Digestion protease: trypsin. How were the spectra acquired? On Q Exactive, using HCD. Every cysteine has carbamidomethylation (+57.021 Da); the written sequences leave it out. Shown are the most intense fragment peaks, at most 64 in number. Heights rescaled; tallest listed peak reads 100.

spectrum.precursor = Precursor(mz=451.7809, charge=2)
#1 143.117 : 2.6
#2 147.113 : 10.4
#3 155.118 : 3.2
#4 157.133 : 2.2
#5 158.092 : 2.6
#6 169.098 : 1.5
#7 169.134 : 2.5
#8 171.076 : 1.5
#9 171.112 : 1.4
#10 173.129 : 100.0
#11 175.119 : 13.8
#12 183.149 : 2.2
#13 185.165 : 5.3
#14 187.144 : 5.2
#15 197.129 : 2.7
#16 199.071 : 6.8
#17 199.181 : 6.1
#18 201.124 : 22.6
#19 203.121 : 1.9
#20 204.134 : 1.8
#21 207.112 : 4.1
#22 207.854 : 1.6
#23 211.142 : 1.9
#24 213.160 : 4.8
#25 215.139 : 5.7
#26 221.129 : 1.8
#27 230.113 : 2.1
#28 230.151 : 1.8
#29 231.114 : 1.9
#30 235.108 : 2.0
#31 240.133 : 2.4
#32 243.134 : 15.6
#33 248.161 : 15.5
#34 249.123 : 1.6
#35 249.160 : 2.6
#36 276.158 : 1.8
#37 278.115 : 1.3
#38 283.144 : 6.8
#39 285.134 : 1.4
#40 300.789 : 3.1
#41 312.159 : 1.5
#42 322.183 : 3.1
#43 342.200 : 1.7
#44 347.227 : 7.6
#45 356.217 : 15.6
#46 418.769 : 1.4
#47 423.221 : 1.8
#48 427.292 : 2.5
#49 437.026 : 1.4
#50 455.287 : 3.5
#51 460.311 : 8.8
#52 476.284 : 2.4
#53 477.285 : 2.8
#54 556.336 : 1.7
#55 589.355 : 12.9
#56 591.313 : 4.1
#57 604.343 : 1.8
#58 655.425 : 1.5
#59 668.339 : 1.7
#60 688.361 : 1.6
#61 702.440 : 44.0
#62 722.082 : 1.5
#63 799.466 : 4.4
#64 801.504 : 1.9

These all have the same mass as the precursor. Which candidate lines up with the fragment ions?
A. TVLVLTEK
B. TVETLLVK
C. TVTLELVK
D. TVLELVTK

TVLELVTK, listed as D. b and y ion matches: 6 for A, 4 for B, 4 for C and 9 for D.

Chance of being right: 0.99
Explained peaks:
173.129  a2
702.440  y6
201.124  b2
243.134  internal LE
356.217  internal LEL
248.161  y2
589.355  y5
147.113  y1
460.311  y4
347.227  y3
215.139  internal LE-CO
185.165  internal VL-CO
213.160  internal VL
455.287  internal VLEL
801.504  y7
230.151  y2-H2O
556.336  b5
342.200  internal VLE